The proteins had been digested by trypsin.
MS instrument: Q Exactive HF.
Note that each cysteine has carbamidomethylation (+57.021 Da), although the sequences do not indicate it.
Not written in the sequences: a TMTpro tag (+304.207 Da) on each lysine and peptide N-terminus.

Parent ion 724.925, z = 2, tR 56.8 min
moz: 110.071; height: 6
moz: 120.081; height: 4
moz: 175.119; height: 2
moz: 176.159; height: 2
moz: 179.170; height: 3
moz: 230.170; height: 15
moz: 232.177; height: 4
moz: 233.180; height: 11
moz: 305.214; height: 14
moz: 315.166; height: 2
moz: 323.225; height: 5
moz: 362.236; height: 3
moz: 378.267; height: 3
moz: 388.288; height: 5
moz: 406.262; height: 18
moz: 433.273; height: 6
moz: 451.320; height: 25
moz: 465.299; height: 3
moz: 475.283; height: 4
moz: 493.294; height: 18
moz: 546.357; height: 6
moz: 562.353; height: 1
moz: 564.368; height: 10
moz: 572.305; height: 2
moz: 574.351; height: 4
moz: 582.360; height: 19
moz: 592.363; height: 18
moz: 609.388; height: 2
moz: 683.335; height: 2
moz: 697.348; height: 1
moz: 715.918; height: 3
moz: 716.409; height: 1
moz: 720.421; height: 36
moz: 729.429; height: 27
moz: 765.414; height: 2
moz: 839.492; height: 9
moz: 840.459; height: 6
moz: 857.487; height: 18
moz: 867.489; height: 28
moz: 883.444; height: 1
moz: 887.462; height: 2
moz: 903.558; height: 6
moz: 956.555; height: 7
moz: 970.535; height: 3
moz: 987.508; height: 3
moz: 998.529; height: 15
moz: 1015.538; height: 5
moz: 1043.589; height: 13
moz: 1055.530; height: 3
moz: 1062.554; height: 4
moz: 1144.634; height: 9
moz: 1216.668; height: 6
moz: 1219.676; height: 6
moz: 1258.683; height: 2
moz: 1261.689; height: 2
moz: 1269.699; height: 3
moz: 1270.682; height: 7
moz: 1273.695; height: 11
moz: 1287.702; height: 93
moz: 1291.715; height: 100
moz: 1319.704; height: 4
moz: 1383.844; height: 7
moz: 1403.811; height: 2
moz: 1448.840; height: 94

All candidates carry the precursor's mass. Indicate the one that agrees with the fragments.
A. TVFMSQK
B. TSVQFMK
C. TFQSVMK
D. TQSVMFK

Answer: B, TSVQFMK.

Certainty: 99%
Peak identities: 120.081 -> F immonium, 305.214 -> cleaved tag, 315.166 -> internal-SVQ, 378.267 -> a1, 406.262 -> b1, 451.320 -> y1, 465.299 -> a2, 475.283 -> b2-18, 493.294 -> b2, 564.368 -> a3, 574.351 -> b3-18, 582.360 -> y2, 592.363 -> b3, 715.918 -> precursor-18(2+), 716.409 -> precursor-17(2+), 720.421 -> b4, 729.429 -> y3, 839.492 -> a5, 840.459 -> y4-17, 857.487 -> y4, 867.489 -> b5, 956.555 -> y5, 970.535 -> a6, 998.529 -> b6, 1043.589 -> y6, 1448.840 -> precursor